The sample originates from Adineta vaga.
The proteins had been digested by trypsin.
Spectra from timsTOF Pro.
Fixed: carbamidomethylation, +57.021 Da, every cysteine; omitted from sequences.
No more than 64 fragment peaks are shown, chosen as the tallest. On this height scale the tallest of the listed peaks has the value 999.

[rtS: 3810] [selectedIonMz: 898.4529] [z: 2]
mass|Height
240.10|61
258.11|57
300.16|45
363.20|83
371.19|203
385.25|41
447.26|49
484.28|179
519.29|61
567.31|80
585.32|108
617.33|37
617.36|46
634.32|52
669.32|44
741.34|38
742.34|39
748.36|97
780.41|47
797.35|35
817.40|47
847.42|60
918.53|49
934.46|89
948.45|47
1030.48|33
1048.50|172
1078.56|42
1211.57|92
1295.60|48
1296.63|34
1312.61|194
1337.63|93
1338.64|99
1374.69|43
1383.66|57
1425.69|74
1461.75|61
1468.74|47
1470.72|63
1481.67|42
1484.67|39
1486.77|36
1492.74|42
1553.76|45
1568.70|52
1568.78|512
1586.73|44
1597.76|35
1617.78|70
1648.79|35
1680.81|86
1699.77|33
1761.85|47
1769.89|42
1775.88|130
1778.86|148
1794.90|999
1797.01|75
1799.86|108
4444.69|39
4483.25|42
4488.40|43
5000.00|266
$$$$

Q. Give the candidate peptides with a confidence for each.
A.
1. [+42.0106]-SQLITYNSVNDGVTSR [almost certain, 99%]

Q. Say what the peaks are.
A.
- 363.20: y3
- 519.29: y5
- 634.32: y6
- 748.36: y7
- 847.42: y8
- 934.46: y9
- 1048.50: y10
- 1211.57: y11
- 1312.61: y12
- 1425.69: y13
- 258.11: b2
- 371.19: b3
- 484.28: b4
- 585.32: b5
- 1030.48: y10-H2O
- 1295.60: y12-NH3
- 240.10: b2-H2O
- 567.31: b5-H2O

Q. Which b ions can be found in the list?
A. b2, b3, b4 and b5.

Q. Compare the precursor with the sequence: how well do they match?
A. Taking 898.4447 as the calculated m/z, the error equals +9.1 ppm.

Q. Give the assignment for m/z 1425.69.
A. The peak at m/z 1425.69 comes from y13, that is, the last 13 residues (ITYNSVNDGVTSR), charge 1+.

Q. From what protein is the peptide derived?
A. Uncharacterized protein (EDS130_LOCUS16971, A0A814JRA0, Adineta ricciae), residues 431 to 446 (not unique: other genes encoding it, 2).